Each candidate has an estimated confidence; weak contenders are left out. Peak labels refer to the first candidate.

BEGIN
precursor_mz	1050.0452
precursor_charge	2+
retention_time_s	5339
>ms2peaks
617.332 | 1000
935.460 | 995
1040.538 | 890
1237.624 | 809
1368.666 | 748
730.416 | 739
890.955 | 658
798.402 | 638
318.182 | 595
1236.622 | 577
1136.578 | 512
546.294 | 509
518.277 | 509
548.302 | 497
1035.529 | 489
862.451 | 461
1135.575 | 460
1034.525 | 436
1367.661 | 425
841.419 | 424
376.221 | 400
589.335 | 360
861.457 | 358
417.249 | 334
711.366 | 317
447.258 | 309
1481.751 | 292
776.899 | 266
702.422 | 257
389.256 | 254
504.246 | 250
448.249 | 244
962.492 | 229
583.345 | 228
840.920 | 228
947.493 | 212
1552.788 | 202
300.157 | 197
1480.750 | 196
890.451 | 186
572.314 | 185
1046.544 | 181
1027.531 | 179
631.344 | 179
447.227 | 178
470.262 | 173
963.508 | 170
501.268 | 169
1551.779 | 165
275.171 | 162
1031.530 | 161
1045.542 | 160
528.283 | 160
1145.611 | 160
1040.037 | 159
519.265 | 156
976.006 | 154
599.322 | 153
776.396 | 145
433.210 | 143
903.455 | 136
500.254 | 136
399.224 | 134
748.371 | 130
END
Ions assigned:
y(8): 935.46
y(11) isotope: 1237.62
y(7): 798.40
y(11): 1236.62
y(10) isotope: 1136.58
y(5): 548.30
y(9) isotope: 1035.53
y(10): 1135.58
y(9): 1034.53
y(12): 1367.66
y(3): 376.22
y(6): 711.37
y(4): 447.26
y(13) isotope: 1481.75
internal EGL: 300.16
y(13): 1480.75
internal LMTT: 447.23
y(2): 275.17
internal MTTV: 433.21
internal GIVE: 399.22
Leading candidate: YGIVEGLMTTVHSYTATQK (90%)
Formula: C93H147N23O30S
Matched intensity: 38%
Bond coverage: 12 of 18
Order not fixed by the main ion series: Y1-G6, Q18-K19

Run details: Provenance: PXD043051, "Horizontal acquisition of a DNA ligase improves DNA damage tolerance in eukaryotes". The biological material was derived from Adineta vaga. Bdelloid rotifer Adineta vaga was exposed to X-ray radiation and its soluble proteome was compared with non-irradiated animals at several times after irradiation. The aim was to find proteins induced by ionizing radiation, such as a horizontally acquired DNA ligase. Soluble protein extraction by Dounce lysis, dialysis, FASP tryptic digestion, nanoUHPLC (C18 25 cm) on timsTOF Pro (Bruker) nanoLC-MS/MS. Recorded for this sample: material: whole animal soluble protein extract. The proteins were cleaved with trypsin. The measurements were made on timsTOF Pro.